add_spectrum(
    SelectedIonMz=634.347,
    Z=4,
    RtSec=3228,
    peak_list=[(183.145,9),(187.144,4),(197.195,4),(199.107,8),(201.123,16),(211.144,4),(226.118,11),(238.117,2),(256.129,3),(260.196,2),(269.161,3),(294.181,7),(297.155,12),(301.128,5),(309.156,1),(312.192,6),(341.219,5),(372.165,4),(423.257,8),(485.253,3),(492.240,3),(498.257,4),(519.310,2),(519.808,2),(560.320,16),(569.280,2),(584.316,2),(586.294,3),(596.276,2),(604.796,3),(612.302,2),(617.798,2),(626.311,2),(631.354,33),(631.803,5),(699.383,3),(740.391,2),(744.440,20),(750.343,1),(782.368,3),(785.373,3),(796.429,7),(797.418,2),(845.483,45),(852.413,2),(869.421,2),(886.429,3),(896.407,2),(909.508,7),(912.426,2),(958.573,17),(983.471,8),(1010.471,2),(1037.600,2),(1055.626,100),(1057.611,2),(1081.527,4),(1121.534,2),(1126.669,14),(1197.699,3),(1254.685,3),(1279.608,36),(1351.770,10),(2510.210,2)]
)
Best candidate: ISPTGLENKENPGAAPLTIAHYIK
Probability: 99%
Next best: none
Modifications: none | Chemical formula: C114H184N30O35 | Calculated mass: 2533.3540 Da | Matched intensity: 71% | Backbone bonds with an ion: 12 of 23 | From protein: Probable glucan endo-1,3-beta-glucosidase eglC (SMACR_00971, A0A8S8ZLF7) | Protein positions: 138-161
Fragment ions:
| m/z | ion |
|---|---|
| 199.107 | internal-PT |
| 201.123 | b2 |
| 211.144 | internal-PL |
| 226.118 | internal-PGA |
| 238.117 | internal-PTG-H2O |
| 256.129 | internal-PTG |
| 260.196 | y2 |
| 294.181 | internal-PLT-H2O |
| 297.155 | internal-PGAA |
| 301.128 | internal-HY |
| 312.192 | internal-PLT |
| 372.165 | internal-AHY |
| 423.257 | y3 |
| 485.253 | internal-IAHY |
| 498.257 | internal-PTGLE |
| 519.310 | y9-H2O++ |
| 519.808 | y9-NH3++ |
| 560.320 | y4 |
| 584.316 | y22++++ |
| 612.302 | internal-PTGLEN |
| 631.354 | y5 |
| 744.440 | y6 |
| 845.483 | y7 |
| 958.573 | y8 |
| 1037.600 | y9-H2O |
| 1055.626 | y9 |
| 1126.669 | y10 |
| 1197.699 | y11 |
| 1351.770 | y13 |

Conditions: The sample was taken from Sordaria macrospora. Sample details: strain: R19027 (wild type); genotype: wild type; genome: PRJNA391581; material: mycelium; time: 7 days; medium: BMM liquid medium; method: trypsin digestion, pH 8. Proteins were cut into peptides with trypsin.